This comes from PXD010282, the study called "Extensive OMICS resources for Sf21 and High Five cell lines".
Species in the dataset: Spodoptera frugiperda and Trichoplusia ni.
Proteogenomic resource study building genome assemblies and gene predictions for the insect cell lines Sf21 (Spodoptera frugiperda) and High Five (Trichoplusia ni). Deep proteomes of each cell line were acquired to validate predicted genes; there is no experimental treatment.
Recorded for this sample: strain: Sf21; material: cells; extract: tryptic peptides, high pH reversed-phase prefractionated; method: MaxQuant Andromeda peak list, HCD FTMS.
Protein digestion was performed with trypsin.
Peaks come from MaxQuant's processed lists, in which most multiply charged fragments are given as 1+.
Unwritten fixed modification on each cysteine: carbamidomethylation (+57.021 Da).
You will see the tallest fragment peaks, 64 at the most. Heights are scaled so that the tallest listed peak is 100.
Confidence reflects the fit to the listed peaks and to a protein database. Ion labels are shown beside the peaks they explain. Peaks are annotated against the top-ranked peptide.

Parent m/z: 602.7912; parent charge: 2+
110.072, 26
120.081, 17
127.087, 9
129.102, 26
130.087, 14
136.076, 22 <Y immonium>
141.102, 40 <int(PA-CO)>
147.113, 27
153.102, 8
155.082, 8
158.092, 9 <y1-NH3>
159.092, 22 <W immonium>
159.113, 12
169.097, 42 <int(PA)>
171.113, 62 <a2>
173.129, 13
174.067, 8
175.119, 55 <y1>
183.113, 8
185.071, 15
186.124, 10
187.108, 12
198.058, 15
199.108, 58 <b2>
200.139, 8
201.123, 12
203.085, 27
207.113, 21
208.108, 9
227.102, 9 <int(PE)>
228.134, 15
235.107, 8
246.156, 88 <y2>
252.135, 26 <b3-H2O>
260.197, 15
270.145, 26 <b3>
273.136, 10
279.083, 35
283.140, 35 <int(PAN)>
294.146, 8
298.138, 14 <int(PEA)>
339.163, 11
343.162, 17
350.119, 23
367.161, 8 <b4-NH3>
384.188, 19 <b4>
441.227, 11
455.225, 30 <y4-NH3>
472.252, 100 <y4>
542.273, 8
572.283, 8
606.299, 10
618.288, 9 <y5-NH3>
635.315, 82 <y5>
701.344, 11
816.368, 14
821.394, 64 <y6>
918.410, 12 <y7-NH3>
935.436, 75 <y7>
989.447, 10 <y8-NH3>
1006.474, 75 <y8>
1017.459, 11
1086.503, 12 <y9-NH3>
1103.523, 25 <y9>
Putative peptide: TPANWYPEAR
Posterior probability: 99%
Monoisotopic mass: 1203.5673 Da; Matched intensity: 66%; Cleavages seen: 8 of 9; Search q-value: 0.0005; Residues the ladder does not order: P7-E8